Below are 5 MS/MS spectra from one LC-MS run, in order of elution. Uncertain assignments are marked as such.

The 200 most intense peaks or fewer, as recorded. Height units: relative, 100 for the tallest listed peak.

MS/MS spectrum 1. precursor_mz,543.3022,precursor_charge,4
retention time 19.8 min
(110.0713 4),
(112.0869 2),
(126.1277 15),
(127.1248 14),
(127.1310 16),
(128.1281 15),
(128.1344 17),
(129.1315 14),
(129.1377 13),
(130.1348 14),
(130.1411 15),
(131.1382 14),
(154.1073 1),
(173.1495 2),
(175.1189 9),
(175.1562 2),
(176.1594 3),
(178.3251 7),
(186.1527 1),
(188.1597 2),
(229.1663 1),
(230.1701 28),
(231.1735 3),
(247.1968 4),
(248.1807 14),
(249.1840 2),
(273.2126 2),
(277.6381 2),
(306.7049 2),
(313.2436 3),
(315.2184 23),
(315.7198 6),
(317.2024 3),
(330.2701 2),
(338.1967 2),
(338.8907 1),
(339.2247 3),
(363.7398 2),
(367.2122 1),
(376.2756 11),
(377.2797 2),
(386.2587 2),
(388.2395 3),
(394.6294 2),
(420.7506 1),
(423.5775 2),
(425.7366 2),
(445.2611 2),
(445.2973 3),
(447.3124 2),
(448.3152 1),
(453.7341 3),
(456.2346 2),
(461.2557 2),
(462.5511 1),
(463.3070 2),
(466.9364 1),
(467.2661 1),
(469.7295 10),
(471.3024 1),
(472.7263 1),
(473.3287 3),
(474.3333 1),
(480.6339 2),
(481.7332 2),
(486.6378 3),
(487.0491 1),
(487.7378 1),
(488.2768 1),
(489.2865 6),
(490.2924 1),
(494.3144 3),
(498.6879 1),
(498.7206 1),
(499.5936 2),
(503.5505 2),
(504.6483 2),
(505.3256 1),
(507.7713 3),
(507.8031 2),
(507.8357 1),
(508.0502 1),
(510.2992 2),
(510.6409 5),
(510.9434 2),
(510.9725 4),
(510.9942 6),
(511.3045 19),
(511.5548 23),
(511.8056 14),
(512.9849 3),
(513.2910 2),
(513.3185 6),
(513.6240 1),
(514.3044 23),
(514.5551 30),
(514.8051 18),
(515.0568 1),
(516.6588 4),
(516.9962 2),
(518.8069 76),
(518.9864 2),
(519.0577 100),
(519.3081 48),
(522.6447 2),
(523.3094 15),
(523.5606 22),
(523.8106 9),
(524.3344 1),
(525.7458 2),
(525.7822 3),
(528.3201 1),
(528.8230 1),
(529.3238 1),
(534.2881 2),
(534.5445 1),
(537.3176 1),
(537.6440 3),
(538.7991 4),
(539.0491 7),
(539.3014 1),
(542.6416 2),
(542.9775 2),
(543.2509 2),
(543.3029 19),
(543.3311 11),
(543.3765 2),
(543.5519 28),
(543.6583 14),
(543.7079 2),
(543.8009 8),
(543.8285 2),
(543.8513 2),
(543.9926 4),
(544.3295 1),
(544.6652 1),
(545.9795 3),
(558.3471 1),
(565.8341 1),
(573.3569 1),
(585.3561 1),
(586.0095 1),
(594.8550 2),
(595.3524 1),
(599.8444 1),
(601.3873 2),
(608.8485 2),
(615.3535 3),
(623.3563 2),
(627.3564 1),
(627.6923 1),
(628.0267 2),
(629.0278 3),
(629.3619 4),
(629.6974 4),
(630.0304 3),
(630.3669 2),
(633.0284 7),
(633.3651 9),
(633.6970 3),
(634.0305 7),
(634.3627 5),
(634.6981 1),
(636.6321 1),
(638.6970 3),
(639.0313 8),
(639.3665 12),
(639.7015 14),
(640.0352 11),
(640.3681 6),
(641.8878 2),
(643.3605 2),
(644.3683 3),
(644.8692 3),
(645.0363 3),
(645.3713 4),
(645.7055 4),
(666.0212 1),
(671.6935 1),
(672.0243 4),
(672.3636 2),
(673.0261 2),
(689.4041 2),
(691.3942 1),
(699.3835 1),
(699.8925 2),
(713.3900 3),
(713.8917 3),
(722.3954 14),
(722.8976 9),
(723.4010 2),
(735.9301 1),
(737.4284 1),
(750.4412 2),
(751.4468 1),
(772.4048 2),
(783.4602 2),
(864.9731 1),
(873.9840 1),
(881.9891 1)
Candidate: [TMT6plex]-SATPGEK[TMT6plex]SASS[Phospho]PK[TMT6plex]R (80%); [TMT6plex]-SATPGEK[TMT6plex]SAS[Phospho]SPK[TMT6plex]R (20%)
These differ only in where the modification sits.
Ion assignments (top candidate): 175.12 y1+, 315.22 y3++, 699.89 y8++, 466.94 y8+++, 317.20 b1+, 388.24 b2+, 489.29 b3+, 643.36 b5+, 772.40 b6+, 608.85 b8++, 644.37 b9++, 666.02 b13+++, 306.70 y3-NH3++, 599.84 b8-H2O++, 722.40 b11-H3PO4++, 518.81 parent-H3PO4++++, 538.80 parent-H2O++++, 539.05 parent-NH3++++, 543.30 parent++++, 544.33 internal-GEK[TMT6plex], 112.09 Imm-R-NH3, 230.17 cleaved tag, 126.13 reporter, 127.12 reporter, 127.13 reporter, 128.13 reporter, 128.13 reporter, 129.13 reporter, 129.14 reporter, 130.13 reporter, 130.14 reporter, 131.14 reporter, 231.17 cleaved tag M+1, 315.72 y3++ M+1, 490.29 b3+ M+1, 519.06 parent-H3PO4++++ M+1, 519.31 parent-H3PO4++++ M+2, 539.30 parent-NH3++++ M+1, 543.55 parent++++ M+1, 543.80 parent++++ M+2, 644.87 b9++ M+1, 645.37 b9++ M+2, 722.90 b11-H3PO4++ M+1, 723.40 b11-H3PO4++ M+2

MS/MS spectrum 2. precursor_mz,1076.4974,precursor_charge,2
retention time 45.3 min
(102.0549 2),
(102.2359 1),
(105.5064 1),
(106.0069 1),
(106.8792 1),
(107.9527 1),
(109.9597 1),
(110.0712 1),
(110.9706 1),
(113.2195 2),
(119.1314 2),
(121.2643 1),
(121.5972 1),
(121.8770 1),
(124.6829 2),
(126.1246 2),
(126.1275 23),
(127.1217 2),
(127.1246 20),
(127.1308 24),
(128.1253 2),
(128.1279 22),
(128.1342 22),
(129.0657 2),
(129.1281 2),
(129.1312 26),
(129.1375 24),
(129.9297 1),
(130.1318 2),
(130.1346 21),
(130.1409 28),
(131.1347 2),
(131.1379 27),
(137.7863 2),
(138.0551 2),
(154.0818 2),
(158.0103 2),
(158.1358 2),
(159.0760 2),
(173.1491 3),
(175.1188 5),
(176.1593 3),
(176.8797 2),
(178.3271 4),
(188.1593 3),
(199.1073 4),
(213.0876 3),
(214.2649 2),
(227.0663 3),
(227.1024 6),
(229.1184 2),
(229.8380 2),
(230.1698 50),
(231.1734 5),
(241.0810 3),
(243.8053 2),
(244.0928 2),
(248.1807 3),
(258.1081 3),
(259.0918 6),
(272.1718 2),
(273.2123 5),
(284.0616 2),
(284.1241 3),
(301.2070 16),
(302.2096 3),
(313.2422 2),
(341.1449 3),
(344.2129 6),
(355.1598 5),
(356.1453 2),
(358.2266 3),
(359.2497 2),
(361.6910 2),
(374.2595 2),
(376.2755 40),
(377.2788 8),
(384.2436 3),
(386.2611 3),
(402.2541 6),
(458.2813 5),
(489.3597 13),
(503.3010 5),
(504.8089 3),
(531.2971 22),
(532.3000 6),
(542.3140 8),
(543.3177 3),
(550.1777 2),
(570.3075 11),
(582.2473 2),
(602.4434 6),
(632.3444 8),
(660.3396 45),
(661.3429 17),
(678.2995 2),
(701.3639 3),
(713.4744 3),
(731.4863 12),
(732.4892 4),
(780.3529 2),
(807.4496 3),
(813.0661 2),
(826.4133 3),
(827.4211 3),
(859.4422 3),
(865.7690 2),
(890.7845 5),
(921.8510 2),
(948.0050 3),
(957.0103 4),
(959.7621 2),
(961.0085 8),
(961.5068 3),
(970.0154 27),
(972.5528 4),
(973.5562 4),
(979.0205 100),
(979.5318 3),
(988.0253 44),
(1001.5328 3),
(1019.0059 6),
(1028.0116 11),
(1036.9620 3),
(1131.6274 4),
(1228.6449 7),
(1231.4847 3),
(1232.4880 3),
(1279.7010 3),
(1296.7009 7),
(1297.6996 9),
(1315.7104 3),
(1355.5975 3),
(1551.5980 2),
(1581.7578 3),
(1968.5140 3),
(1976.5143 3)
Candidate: [TMT6plex]-ATEEPS[Phospho]GTGS[Phospho]DELIK[TMT6plex] (65%); [TMT6plex]-ATEEPSGT[Phospho]GS[Phospho]DELIK[TMT6plex] (20%); [TMT6plex]-ATEEPS[Phospho]GT[Phospho]GSDELIK[TMT6plex] (15%)
These differ only in where the modification sits.
Ion assignments (top candidate): 376.28 y1+, 489.36 y2+, 602.44 y3+, 731.49 y4+, 301.21 b1+, 402.25 b2+, 531.30 b3+, 660.34 b4+, 359.25 y1-NH3+, 713.47 y4-H2O+, 972.55 y7-H3PO4+, 384.24 b2-H2O+, 826.41 b6-H3PO4+, 273.21 a1+, 374.26 a2+, 503.30 a3+, 632.34 a4+, 356.15 internal-EEP, 102.05 Imm-E, 230.17 cleaved tag, 126.12 reporter, 126.13 reporter, 127.12 reporter, 127.12 reporter, 127.13 reporter, 128.13 reporter, 128.13 reporter, 128.13 reporter, 129.13 reporter, 129.13 reporter, 129.14 reporter, 130.13 reporter, 130.13 reporter, 130.14 reporter, 131.13 reporter, 131.14 reporter, 231.17 cleaved tag M+1, 302.21 b1+ M+1, 377.28 y1+ M+1, 532.30 b3+ M+1, 661.34 b4+ M+1, 732.49 y4+ M+1, 827.42 b6-H3PO4+ M+1, 973.56 y7-H3PO4+ M+1

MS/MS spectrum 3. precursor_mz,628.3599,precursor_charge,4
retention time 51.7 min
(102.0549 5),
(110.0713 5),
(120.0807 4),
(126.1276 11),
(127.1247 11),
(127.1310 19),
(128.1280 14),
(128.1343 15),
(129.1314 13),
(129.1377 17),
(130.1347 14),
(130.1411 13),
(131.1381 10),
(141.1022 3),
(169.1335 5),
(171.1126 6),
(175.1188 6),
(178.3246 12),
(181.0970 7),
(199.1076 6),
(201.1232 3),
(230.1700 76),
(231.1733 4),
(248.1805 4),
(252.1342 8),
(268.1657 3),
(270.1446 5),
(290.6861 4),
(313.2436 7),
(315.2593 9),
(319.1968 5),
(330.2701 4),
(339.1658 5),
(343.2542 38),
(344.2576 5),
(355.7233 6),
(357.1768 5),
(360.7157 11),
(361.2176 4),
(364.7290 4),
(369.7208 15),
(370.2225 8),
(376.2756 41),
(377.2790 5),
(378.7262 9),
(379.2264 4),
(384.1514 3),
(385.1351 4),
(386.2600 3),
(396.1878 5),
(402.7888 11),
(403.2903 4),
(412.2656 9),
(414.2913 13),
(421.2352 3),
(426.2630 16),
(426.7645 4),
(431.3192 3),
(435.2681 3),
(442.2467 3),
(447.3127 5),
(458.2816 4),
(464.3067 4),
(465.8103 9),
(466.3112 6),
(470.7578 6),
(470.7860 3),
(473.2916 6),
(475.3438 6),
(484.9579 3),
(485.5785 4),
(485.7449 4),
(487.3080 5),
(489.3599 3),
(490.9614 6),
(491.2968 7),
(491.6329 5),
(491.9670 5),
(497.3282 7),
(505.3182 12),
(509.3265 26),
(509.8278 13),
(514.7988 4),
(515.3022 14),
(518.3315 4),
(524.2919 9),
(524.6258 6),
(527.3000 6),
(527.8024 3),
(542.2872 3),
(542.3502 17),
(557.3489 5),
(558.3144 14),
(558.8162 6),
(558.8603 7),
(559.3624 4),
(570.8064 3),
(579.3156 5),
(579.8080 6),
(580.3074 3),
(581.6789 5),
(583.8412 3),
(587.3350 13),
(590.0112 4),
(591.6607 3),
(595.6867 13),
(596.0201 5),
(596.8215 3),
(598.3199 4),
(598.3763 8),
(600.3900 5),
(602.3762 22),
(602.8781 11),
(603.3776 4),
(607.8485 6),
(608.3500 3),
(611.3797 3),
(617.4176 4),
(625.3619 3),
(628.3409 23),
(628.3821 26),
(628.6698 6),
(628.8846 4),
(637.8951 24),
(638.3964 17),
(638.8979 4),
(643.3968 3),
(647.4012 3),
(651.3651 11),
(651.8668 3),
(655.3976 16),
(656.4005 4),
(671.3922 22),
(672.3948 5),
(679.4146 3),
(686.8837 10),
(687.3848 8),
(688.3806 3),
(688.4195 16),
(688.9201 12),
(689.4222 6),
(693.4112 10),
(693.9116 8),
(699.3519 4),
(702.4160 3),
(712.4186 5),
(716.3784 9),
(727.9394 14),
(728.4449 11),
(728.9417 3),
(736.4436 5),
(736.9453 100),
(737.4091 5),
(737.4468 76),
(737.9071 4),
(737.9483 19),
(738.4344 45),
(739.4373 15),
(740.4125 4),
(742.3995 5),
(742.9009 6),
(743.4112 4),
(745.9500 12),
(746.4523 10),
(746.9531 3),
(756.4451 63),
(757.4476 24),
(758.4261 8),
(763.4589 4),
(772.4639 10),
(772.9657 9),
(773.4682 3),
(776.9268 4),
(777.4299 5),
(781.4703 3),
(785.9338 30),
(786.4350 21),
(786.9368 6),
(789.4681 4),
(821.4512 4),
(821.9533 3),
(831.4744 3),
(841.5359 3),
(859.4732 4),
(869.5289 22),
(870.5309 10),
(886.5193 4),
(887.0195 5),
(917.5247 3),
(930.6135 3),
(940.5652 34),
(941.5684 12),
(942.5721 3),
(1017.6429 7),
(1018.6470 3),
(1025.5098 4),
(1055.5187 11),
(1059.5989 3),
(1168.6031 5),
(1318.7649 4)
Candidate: [TMT6plex]-IPGTGTLAPTASVSGS[Phospho]K[TMT6plex]AK[TMT6plex] (95%)
Chemical formula: C99[13C]12H192N24[15N]3O35P; Intensity explained: 64%; Cleavages seen: 16 of 18
Ion assignments: 376.28 y1+, 447.31 y2+, 402.79 y3++, 514.80 y5++, 558.31 y6++, 607.85 y7++, 651.37 y8++, 686.88 y9++, 737.41 y10++, 785.93 y11++, 524.29 y11+++, 821.45 y12++, 343.25 b1+, 497.33 b3+, 598.38 b4+, 655.40 b5+, 756.45 b6+, 869.53 b7+, 940.57 b8+, 930.61 y5-H3PO4+, 465.81 y5-H3PO4++, 1017.64 y6-H3PO4+, 509.33 y6-H3PO4++, 558.86 y7-H3PO4++, 602.38 y8-H3PO4++, 637.90 y9-H3PO4++, 688.42 y10-H3PO4++, 736.95 y11-H3PO4++, 776.93 y11-H2O++, 772.46 y12-H3PO4++, 738.43 b6-H2O+, 315.26 a1+, 728.44 a6+, 841.54 a7+, 171.11 internal-PT-CO, 181.10 internal-PT-H2O, 199.11 internal-PT, 252.13 internal-APT-H2O, 270.14 internal-APT, 357.18 internal-PTAS, 230.17 cleaved tag, 126.13 reporter, 127.12 reporter, 127.13 reporter, 128.13 reporter, 128.13 reporter, 129.13 reporter, 129.14 reporter, 130.13 reporter, 130.14 reporter, 131.14 reporter, 231.17 cleaved tag M+1, 344.26 b1+ M+1, 377.28 y1+ M+1, 403.29 y3++ M+1, 466.31 y5-H3PO4++ M+1, 509.83 y6-H3PO4++ M+1, 524.63 y11+++ M+1, 558.82 y6++ M+1, 559.36 y7-H3PO4++ M+1, 602.88 y8-H3PO4++ M+1, 603.38 y8-H3PO4++ M+2, 608.35 y7++ M+1, 638.40 y9-H3PO4++ M+1, 638.90 y9-H3PO4++ M+2, 651.87 y8++ M+1, 656.40 b5+ M+1, 687.38 y9++ M+1, 688.92 y10-H3PO4++ M+1, 689.42 y10-H3PO4++ M+2, 737.45 y11-H3PO4++ M+1, 737.91 y10++ M+1, 737.95 y11-H3PO4++ M+2, 739.44 b6-H2O+ M+1, 757.45 b6+ M+1, 772.97 y12-H3PO4++ M+1, 773.47 y12-H3PO4++ M+2, 777.43 y11-H2O++ M+1, 786.44 y11++ M+1, 786.94 y11++ M+2, 821.95 y12++ M+1, 870.53 b7+ M+1, 941.57 b8+ M+1, 942.57 b8+ M+2, 1018.65 y6-H3PO4+ M+1

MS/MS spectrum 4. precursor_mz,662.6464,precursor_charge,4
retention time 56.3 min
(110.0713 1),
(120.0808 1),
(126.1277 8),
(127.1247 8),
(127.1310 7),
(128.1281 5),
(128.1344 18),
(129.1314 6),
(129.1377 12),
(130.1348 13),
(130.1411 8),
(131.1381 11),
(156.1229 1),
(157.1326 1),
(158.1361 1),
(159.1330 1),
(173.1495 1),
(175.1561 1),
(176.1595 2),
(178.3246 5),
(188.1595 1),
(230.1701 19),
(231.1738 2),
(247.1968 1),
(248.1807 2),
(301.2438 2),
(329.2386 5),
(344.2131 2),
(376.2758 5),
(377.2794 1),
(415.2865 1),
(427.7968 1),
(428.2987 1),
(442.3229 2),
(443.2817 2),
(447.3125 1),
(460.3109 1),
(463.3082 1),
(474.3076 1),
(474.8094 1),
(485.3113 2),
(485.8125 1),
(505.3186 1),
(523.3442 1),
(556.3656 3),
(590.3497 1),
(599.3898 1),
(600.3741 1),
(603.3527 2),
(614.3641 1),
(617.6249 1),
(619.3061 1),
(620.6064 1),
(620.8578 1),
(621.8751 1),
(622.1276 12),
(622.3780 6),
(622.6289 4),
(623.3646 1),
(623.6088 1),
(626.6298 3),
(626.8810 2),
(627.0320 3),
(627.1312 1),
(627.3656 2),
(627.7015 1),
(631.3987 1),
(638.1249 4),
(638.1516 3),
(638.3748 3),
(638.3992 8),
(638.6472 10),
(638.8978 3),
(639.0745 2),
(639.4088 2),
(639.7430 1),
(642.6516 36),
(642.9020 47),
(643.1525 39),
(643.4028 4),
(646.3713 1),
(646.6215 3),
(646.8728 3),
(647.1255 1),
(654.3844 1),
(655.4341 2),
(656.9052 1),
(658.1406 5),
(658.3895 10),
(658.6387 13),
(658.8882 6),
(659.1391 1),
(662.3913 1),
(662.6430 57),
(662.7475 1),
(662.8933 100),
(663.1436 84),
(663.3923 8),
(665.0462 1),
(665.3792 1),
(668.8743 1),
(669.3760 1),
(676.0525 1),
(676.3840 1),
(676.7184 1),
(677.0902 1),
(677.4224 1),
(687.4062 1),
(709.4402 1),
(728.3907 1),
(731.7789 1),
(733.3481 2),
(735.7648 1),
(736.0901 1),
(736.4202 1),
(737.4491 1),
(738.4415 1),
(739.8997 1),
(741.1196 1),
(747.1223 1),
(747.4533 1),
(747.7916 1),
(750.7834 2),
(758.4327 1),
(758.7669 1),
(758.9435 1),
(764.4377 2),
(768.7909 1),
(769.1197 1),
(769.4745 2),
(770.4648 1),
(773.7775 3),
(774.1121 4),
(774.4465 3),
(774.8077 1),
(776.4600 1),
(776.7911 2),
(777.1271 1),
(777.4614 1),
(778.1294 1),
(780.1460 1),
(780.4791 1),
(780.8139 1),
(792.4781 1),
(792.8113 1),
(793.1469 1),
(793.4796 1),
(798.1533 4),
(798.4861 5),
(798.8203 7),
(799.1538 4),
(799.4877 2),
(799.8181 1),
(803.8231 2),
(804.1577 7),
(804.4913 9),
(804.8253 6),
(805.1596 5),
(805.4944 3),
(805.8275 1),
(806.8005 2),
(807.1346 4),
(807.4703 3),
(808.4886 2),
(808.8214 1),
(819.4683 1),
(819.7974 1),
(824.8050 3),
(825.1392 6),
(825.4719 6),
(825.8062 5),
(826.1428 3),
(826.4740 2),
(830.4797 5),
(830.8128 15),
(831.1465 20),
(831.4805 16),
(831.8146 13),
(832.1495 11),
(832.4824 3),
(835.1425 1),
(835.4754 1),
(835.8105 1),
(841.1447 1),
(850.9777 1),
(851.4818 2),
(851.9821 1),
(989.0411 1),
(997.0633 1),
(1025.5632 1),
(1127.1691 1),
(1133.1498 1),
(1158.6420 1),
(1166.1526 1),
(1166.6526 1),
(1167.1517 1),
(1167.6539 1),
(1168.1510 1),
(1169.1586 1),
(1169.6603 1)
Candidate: [TMT6plex]-VINVNAK[TMT6plex]NY[Phospho]K[TMT6plex]NVFK[TMT6plex] (99%)
Chemical formula: C108[13C]16H204N25[15N]4O31P; Intensity explained: 51%; Cleavages seen: 11 of 13
Ion assignments: 376.28 y1+, 523.34 y2+, 668.87 y6++, 603.35 y8+++, 627.03 y9+++, 997.06 y10++, 665.05 y10+++, 736.09 y12+++, 773.78 y13+++, 329.24 b1+, 442.32 b2+, 556.37 b3+, 655.43 b4+, 769.47 b5+, 599.39 b7++, 676.05 b11+++, 301.24 a1+, 638.15 parent-H3PO4++++, 658.14 parent-H2O++++, 658.39 parent-NH3++++, 662.64 parent++++, 120.08 Imm-F, 230.17 cleaved tag, 126.13 reporter, 127.12 reporter, 127.13 reporter, 128.13 reporter, 128.13 reporter, 129.13 reporter, 129.14 reporter, 130.13 reporter, 130.14 reporter, 131.14 reporter, 231.17 cleaved tag M+1, 377.28 y1+ M+1, 627.37 y9+++ M+1, 627.70 y9+++ M+2, 638.40 parent-H3PO4++++ M+1, 638.65 parent-H3PO4++++ M+2, 638.90 parent-H3PO4++++ M+3, 658.64 parent-NH3++++ M+1, 658.89 parent-NH3++++ M+2, 659.14 parent-NH3++++ M+3, 662.89 parent++++ M+1, 663.14 parent++++ M+2, 663.39 parent++++ M+3, 665.38 y10+++ M+1, 669.38 y6++ M+1, 676.38 b11+++ M+1, 676.72 b11+++ M+2, 736.42 y12+++ M+1, 774.11 y13+++ M+1, 774.45 y13+++ M+2

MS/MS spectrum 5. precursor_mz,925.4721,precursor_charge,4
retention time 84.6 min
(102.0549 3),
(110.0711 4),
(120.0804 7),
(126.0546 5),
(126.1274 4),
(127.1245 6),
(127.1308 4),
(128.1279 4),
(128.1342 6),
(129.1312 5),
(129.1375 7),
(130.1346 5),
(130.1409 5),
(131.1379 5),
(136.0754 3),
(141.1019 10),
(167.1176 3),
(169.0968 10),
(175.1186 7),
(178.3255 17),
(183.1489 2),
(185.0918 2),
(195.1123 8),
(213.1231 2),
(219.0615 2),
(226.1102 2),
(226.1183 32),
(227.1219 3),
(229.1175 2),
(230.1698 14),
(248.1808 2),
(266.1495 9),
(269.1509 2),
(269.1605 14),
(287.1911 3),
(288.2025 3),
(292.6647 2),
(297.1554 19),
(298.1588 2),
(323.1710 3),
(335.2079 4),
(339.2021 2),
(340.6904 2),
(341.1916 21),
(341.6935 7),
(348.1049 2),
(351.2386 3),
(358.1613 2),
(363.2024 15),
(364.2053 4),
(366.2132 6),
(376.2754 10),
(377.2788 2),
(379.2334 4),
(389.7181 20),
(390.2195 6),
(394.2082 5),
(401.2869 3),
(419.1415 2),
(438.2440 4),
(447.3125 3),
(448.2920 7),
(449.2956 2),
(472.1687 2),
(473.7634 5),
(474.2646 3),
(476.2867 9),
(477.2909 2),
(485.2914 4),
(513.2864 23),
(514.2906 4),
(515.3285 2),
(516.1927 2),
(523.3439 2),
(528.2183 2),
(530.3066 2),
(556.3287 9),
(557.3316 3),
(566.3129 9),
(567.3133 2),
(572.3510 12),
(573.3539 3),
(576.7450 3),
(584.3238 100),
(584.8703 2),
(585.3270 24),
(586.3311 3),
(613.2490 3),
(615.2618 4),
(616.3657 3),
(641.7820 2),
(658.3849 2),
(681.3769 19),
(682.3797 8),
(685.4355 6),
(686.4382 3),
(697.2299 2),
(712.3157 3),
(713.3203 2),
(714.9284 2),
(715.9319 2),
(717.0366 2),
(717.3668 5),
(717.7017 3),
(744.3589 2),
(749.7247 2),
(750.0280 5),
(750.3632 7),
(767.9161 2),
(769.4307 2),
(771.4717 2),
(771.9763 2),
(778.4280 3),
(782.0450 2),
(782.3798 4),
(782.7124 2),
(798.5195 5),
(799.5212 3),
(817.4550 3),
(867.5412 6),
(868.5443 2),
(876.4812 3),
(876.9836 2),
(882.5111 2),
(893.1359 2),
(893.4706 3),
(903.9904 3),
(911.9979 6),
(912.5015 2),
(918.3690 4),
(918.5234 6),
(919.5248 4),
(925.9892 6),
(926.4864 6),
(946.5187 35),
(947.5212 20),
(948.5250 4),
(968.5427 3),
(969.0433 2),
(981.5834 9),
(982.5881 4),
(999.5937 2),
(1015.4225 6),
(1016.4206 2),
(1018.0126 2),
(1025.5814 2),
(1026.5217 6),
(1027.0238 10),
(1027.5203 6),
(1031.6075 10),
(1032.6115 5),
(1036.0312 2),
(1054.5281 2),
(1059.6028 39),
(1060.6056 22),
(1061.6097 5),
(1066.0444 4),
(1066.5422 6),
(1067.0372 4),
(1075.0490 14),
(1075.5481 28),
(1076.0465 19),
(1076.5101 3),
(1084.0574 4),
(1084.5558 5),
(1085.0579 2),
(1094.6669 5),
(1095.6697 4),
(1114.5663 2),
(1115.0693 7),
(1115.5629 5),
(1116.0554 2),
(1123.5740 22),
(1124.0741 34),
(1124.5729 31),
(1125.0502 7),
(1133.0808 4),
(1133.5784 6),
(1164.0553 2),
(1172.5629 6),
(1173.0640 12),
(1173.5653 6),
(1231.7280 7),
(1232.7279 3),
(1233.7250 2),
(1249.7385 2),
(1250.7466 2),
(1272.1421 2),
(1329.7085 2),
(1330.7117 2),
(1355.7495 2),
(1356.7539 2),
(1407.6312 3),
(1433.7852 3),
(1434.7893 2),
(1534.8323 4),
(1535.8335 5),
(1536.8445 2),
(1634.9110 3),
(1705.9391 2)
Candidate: [TMT6plex]-GPEAPPPALPAGAPPPC[Methylthio]TAVTSDHLNS[Phospho]LLGNILR (99%)
Chemical formula: C157[13C]4H262N42[15N]O50PS2; Intensity explained: 71%; Cleavages seen: 16 of 33
Ion assignments: 175.12 y1+, 288.20 y2+, 401.29 y3+, 515.33 y4+, 572.35 y5+, 685.44 y6+, 798.52 y7+, 1329.71 y11+, 1172.56 y21++, 782.05 y21+++, 287.19 b1+, 513.29 b3+, 584.32 b4+, 681.38 b5+, 778.43 b6+, 946.52 b8+, 1059.60 b9+, 1355.75 b13+, 867.54 y8-H3PO4+, 981.58 y9-H3PO4+, 1094.67 y10-H3PO4+, 1231.73 y11-H3PO4+, 616.37 y11-H3PO4++, 1433.79 y13-H3PO4+, 1534.83 y14-H3PO4+, 767.92 y14-H3PO4++, 817.46 y15-H3PO4++, 1026.52 y19-H3PO4++, 1075.05 y20-H3PO4++, 1123.57 y21-H3PO4++, 1164.06 y21-NH3++, 566.31 b4-H2O+, 485.29 a3+, 556.33 a4+, 918.52 a8+, 1031.61 a9+, 141.10 internal-AP-CO, 167.12 internal-PP-CO, 169.10 internal-AP, 195.11 internal-PP, 226.12 internal-PAG, 266.15 internal-APP, 297.16 internal-PAGA, 323.17 internal-GAPP, 339.20 internal-LPAG, 348.10 internal-PC[Methylthio]T, 363.20 internal-APPP, 379.23 internal-PPAL, 394.21 internal-PAGAP, 419.14 internal-PC[Methylthio]TA, 476.29 internal-PPPAL, 516.19 internal-PPC[Methylthio]TA, 613.25 internal-PPPC[Methylthio]TA, 615.26 internal-PPC[Methylthio]TAV, 102.05 Imm-E, 110.07 Imm-H, 230.17 cleaved tag, 126.13 reporter, 127.12 reporter, 127.13 reporter, 128.13 reporter, 128.13 reporter, 129.13 reporter, 129.14 reporter, 130.13 reporter, 130.14 reporter, 131.14 reporter, 227.12 internal-PAG M+1, 298.16 internal-PAGA M+1, 364.21 internal-APPP M+1, 477.29 internal-PPPAL M+1, 514.29 b3+ M+1, 557.33 a4+ M+1, 567.31 b4-H2O+ M+1, 573.35 y5+ M+1, 585.33 b4+ M+1, 586.33 b4+ M+2, 682.38 b5+ M+1, 686.44 y6+ M+1, 782.38 y21+++ M+1, 782.71 y21+++ M+2, 799.52 y7+ M+1, 868.54 y8-H3PO4+ M+1, 919.52 a8+ M+1, 947.52 b8+ M+1, 948.53 b8+ M+2, 982.59 y9-H3PO4+ M+1, 1027.02 y19-H3PO4++ M+1, 1027.52 y19-H3PO4++ M+2, 1032.61 a9+ M+1, 1060.61 b9+ M+1, 1061.61 b9+ M+2, 1075.55 y20-H3PO4++ M+1, 1076.05 y20-H3PO4++ M+2, 1095.67 y10-H3PO4+ M+1, 1124.07 y21-H3PO4++ M+1, 1124.57 y21-H3PO4++ M+2, 1173.06 y21++ M+1, 1173.57 y21++ M+2, 1232.73 y11-H3PO4+ M+1, 1233.73 y11-H3PO4+ M+2, 1330.71 y11+ M+1, 1356.75 b13+ M+1, 1434.79 y13-H3PO4+ M+1, 1535.83 y14-H3PO4+ M+1, 1536.84 y14-H3PO4+ M+2

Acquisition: Derived from Mus musculus. Sample conditions: strain: C57BL/6J; material: quadriceps muscle; extract: TiO2 phosphopeptide enrichment (acetyl-lysine flow-through); sex: male; mixed groups: young, aged, aged + Corylin, pooled reference. Cleavage enzyme: trypsin. Measurements were performed with Orbitrap Fusion Lumos as the instrument.